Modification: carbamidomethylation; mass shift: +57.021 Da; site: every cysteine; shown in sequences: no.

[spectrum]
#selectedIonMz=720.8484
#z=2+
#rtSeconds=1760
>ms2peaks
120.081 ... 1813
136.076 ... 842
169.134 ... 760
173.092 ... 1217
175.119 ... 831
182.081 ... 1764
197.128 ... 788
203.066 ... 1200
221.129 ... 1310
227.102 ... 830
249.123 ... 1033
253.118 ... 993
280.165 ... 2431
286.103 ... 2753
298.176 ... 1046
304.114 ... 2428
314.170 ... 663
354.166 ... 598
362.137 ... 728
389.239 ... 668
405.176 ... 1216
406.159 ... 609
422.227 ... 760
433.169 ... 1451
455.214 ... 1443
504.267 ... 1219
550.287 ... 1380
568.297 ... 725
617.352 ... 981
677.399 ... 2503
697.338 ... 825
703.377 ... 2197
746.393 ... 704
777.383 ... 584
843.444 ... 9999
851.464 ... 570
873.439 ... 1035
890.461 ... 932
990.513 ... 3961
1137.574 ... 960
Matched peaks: 120.08 is immonium F, 203.07 is b2, 221.13 is internal-TF-CO, 227.10 is internal-PE, 249.12 is internal-TF, 286.10 is b3-H2O, 304.11 is b3, 389.24 is y3, 422.23 is y7++, 433.17 is b4-H2O, 455.21 is internal-PEID, 504.27 is y4, 568.30 is internal-PEIDL, 617.35 is y5, 697.34 is internal-PEIDLE, 746.39 is y6, 843.44 is y7, 990.51 is y8, 1137.57 is y9
Suggested sequence: SDTFFPEIDLEK
Match confidence: high, 99%
PTMs: none
Elemental formula: C66H97N13O23
Calculated mass: 1439.6820 Da
Precursor mass error: +0.2 ppm
Bond coverage: 8 of 11
Protein match: Dihydrofolate reductase (DHFR, P00374)
Protein positions: 145-156
Species: Homo sapiens
Measured neutral mass: 1439.682 Da
Residues the ladder does not order: S1-D2, L10-K12

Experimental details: Organism(s): Homo sapiens. The sample: run type: fraction series; strain: HEK293; material: cells; fraction: 04. Frag. method: HCD.